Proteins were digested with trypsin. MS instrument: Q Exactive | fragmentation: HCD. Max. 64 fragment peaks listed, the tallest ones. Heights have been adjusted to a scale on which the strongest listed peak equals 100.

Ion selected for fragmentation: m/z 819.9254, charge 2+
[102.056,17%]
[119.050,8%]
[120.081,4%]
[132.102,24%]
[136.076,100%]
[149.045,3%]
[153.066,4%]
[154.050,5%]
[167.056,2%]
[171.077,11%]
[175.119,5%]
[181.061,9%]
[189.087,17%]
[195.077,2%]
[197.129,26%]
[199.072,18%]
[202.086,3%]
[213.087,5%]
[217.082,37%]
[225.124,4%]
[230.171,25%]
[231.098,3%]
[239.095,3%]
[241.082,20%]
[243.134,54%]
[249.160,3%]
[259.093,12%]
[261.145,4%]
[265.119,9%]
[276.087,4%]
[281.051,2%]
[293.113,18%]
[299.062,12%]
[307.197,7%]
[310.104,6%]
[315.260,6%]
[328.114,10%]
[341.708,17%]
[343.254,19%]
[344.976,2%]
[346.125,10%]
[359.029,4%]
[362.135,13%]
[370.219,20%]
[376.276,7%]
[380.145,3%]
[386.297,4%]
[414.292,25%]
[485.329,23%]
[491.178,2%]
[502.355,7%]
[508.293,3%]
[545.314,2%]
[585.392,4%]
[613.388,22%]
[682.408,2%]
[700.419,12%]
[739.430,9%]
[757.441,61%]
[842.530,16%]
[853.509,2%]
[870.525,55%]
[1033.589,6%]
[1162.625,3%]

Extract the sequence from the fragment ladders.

At charge 2+, a precursor m/z of 819.9254 gives a neutral mass of 1637.836 Da.

The b-ion series, read from the N-terminus, with a start of 1.007 (one proton):
b1 343.254: +342.247 = L/I with the terminal +229.16
b2 414.292: +71.038 = A
b3 485.329: +71.037 = A
b4 613.388: +128.059 = Q
b5 700.419: +87.031 = S
b6 757.441: +57.022 = G
b7 870.525: +113.084 = L/I
b8 1033.589: +163.064 = Y
b9 1162.625: +129.036 = E
Mass difference, last b ion to MH+ minus H2O: 458.21 = a stretch that the mass alone does not identify

Reading, N- to C-terminus: [TMT6plex]-LAAQSGLYE[458.21] (unresolved stretches are given as masses). Read L as L or I.

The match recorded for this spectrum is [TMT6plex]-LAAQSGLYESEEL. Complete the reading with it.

458.21 = SEEL (calculated 458.201)
Peptide mass: 1637.835 Da (calculated).

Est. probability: 99%
Marked peaks: y1 +L = 132.102, y2 +E = 261.145, b1 +[TMT6plex]-L = 343.254, b2 +A = 414.292, b3 +A = 485.329, b4 +Q = 613.388, b5 +S = 700.419, b6 +G = 757.441, b7 +L = 870.525, b8 +Y = 1033.589, b9 +E = 1162.625, y2-H2O = 243.134, b5-H2O = 682.408, b6-H2O = 739.430, a1 = 315.260, a2 = 386.297, a4 = 585.392, a7 = 842.530, internal-ES-CO = 189.087, internal-ES-H2O = 199.072, internal-ES = 217.082, internal-EE-CO = 231.098, internal-EE-H2O = 241.082, internal-EE = 259.093, internal-YE-CO = 265.119, internal-YE = 293.113, internal-ESE-H2O = 328.114, internal-ESE = 346.125, internal-YES-H2O = 362.135, internal-YES = 380.145, immonium E = 102.056, immonium Y = 136.076, tag ion = 230.171